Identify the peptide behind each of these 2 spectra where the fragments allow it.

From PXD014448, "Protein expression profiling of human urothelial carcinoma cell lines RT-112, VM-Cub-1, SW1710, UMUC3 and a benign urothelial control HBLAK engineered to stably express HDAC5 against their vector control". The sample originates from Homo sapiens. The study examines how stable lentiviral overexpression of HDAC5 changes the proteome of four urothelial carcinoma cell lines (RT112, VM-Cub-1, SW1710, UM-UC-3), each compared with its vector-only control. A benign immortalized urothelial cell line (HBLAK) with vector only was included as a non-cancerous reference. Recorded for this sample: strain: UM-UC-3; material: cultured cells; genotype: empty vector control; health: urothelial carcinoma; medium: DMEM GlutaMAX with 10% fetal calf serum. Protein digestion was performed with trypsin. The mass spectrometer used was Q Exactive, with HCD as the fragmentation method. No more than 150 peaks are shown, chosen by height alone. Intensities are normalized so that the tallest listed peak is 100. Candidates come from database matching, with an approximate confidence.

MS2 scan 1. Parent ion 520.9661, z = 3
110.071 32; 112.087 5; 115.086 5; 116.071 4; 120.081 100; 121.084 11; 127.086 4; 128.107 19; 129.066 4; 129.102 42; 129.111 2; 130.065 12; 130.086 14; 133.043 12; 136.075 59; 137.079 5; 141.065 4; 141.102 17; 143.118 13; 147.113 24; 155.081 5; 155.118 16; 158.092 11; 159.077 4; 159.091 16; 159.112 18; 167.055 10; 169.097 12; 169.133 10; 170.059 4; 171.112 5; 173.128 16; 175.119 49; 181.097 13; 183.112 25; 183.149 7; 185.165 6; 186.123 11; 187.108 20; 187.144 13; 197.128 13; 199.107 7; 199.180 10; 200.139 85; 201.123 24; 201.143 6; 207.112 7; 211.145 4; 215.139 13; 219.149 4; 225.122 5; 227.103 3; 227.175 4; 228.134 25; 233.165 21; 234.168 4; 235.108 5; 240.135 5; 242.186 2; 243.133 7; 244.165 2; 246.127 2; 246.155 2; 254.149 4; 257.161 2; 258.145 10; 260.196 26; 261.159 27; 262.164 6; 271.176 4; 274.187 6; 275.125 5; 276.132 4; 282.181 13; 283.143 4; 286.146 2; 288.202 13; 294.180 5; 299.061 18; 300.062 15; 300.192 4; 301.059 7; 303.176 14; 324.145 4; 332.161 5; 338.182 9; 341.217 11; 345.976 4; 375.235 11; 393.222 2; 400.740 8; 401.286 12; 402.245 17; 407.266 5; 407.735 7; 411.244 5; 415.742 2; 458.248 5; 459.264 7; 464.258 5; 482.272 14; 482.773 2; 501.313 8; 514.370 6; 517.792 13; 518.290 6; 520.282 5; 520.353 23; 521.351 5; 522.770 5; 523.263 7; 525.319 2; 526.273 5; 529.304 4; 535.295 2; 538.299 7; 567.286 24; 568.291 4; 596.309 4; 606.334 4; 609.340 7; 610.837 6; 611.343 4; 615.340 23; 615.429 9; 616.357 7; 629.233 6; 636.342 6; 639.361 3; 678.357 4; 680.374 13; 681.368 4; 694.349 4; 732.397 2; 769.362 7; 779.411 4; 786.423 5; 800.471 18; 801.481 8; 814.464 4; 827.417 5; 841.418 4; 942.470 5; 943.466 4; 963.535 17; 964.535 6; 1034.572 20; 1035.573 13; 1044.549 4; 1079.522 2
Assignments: 200.139: a2, 136.075: Imm-Y, 175.119: y1, 228.134: b2, 1034.572: y9, 800.471: y7, 963.535: y8, 402.245: y4, 303.176: y3, 482.272: y8^2, 282.181: LSV-18 internal, 517.792: y9^2, 1035.573: y9+i, 158.092: y1-17, 341.217: b3, 258.145: SVA internal, 801.481: y7+i, 501.313: y5, 400.740: y7^2, 201.143: a2+i, 964.535: y8+i, 518.290: y9^2+i, 610.837: y11^2, 112.087: Imm-R-17, 137.079: Imm-Y+i, 240.135: SVA-18 internal, 611.343: y11^2+i, 300.192: LSV internal, 246.155: y2, 286.146: y3-17, 129.111: Imm-R, 482.773: y8^2+i
Possible peptides: {"NLLSVAYK(+57.02)NVVGAR": "fair"}

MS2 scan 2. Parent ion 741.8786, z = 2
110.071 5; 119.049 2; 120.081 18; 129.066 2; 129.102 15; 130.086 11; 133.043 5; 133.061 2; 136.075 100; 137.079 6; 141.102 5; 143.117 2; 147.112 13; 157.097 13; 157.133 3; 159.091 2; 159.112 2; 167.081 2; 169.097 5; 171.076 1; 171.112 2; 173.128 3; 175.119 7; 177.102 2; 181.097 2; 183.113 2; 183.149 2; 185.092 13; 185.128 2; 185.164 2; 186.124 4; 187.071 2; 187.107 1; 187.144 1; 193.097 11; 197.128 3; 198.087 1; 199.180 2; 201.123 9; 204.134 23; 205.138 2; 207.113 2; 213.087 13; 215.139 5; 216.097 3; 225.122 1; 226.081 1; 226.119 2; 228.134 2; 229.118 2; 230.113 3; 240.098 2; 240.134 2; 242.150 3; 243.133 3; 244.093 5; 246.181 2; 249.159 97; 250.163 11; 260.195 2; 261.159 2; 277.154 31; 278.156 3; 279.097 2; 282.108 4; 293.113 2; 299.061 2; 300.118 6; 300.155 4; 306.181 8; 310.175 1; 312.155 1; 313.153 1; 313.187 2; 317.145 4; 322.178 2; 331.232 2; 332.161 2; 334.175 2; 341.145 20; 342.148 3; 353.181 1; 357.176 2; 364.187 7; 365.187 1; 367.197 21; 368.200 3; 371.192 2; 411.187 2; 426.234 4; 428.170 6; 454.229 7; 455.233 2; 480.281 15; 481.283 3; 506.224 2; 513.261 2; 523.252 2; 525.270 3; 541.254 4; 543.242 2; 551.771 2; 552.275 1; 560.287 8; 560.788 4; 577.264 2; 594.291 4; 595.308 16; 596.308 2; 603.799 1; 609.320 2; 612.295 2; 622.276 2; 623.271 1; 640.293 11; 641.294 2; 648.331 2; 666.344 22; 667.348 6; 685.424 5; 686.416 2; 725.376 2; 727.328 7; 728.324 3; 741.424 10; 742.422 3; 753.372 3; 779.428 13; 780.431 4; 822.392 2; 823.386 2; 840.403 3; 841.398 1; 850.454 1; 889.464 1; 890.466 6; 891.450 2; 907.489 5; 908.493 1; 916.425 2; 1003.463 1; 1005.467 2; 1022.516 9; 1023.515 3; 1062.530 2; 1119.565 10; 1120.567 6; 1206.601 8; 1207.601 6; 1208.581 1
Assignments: -
Possible peptides: none found